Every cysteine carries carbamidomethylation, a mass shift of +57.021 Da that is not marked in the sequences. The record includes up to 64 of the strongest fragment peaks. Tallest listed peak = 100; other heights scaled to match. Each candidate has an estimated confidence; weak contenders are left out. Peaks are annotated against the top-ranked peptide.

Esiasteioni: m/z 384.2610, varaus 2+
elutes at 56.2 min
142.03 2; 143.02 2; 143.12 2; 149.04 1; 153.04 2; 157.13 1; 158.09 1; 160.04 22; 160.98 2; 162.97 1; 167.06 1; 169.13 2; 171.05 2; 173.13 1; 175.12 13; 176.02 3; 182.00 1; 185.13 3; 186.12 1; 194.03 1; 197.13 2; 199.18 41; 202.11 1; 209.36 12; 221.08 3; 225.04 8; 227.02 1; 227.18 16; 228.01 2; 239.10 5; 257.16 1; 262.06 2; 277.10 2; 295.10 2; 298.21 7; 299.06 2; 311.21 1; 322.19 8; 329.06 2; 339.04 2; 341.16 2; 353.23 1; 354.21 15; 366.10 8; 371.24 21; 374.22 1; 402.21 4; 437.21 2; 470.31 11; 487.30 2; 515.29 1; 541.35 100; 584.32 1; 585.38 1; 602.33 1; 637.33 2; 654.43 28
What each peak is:
m/z 157.13: int LA-CO
m/z 158.09: y1-NH3
m/z 169.13: int VP-CO
m/z 175.12: y1
m/z 185.13: int LA
m/z 197.13: int VP
m/z 199.18: a2
m/z 227.18: b2
m/z 257.16: y2-NH3
m/z 298.21: b3
m/z 353.23: y3-H2O
m/z 354.21: y3-NH3
m/z 371.24: y3
m/z 470.31: y4
m/z 541.35: y5
m/z 654.43: y6
Sequences that fit:
- ILAVPVR	very strong, 99%
Calculated monoisotopic mass: 766.5065 Da | Intensity explained: 68% | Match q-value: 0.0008 | Protein's organism: Mus musculus | Neutral mass: 766.507 Da | Residues whose order the peaks leave open: P5-V6

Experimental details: Species: Mus musculus. Recorded for this sample: material: cerebrospinal fluid. Proteins were digested with trypsin. The mass spectrometer used was Q Exactive HF, with HCD as the fragmentation method.